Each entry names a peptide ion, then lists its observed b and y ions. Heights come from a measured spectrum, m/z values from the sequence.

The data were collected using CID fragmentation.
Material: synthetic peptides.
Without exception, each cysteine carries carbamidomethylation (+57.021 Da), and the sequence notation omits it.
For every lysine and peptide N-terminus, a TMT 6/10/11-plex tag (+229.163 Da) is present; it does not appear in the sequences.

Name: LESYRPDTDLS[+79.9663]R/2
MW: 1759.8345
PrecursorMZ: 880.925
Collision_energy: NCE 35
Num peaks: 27
343.25 3 b1
442.18 2 y7++
455.20 2 y3
472.30 9 b2
545.79 2 b7++
559.33 2 b3
570.23 1 y4
596.31 1 b8++
601.76 2 y9++
645.28 1 y10++
653.83 4 b9++
671.28 10 y5
709.80 3 y11++
710.37 2 b10++
722.39 6 b4
786.30 100 y6
793.87 7 b11++
975.55 2 b6
1039.46 1 y8
1090.57 30 b7
1191.62 5 b8
1202.52 1 y9
1289.55 6 y10
1306.65 22 b9
1418.59 1 y11
1419.73 2 b10
1586.73 3 b11

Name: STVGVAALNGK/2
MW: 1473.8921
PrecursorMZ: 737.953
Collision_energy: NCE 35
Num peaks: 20
317.20 3 b1
376.28 9 y1
418.25 12 b2
433.30 100 y2
517.32 15 b3
547.34 6 y3
574.34 19 b4
660.42 7 y4
673.41 32 b5
731.46 2 y5
744.45 13 b6
802.50 10 y6
815.48 26 b7
901.57 2 y7
928.57 22 b8
958.59 11 y8
1042.61 9 b9
1057.66 2 y9
1099.63 4 b10
1158.70 3 y10

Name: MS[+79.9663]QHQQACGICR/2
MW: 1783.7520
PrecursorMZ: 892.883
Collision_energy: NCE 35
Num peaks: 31
335.15 16 y2
361.21 36 b1
432.69 3 y7++
448.23 13 y3
496.72 4 y8++
505.26 36 y4
525.23 13 b6++
528.21 12 b2
565.25 5 y9++
629.28 16 y10++
640.76 13 b8++
656.27 12 b3
665.29 58 y5
669.27 6 b9++
712.78 20 y11++
725.81 17 b10++
736.32 100 y6
793.33 62 b4
805.83 39 b11++
864.38 82 y7
921.39 28 b5
992.44 61 y8
1049.44 25 b6
1120.48 19 b7
1129.50 64 y9
1257.56 97 y10
1280.51 12 b8
1337.53 5 b9
1424.56 9 y11
1450.62 11 b10
1610.65 6 b11

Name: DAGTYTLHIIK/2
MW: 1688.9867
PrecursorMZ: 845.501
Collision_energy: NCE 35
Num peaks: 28
345.20 34 b1
376.28 91 y1
416.23 12 b2
473.26 17 b3
477.32 2 y6++
489.36 100 y2
544.78 22 b8++
558.85 1 y7++
574.30 19 b4
601.32 13 b9++
602.44 75 y3
609.38 2 y8++
637.89 10 y9++
657.87 7 b10++
673.41 28 y10++
737.37 49 b5
739.50 80 y4
838.41 12 b6
852.59 19 y5
951.50 59 b7
953.63 26 y6
1088.56 74 b8
1116.70 20 y7
1201.64 55 b9
1217.75 9 y8
1274.77 16 y9
1314.73 53 b10
1345.80 29 y10